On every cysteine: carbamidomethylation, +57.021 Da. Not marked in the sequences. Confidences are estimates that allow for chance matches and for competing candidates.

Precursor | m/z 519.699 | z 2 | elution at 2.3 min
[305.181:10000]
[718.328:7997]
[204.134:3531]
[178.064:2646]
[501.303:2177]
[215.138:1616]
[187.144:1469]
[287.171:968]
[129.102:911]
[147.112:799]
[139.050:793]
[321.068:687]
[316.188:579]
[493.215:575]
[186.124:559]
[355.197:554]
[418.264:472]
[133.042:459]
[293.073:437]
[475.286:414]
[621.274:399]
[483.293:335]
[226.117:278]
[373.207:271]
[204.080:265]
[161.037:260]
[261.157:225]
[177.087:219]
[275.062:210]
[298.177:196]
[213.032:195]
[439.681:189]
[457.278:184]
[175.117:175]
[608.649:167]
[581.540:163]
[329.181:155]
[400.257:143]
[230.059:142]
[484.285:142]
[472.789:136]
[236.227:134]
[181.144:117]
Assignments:
ion	m/z
y1 +R	175.12
y4 +CSA	493.22
y5 +Q	621.27
y6 +P	718.33
y7^2 +C	439.68
b2 +CC	321.07
a1	133.04
a2	293.07
Leading candidate: CCPQCSAR
Reliability: 98%
Alternative assignments: n/a
Formula: C37H63N15O14S3; Monoisotopic mass: 1037.3841 Da; Explained intensity: 26%; Bond coverage: 5 of 7; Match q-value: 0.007; Residues the ladder does not order: C5-A7

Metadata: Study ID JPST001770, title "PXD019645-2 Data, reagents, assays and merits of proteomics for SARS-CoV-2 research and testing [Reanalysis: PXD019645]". Peptides were produced with trypsin as the protease. Analysis was carried out on Orbitrap Fusion Lumos.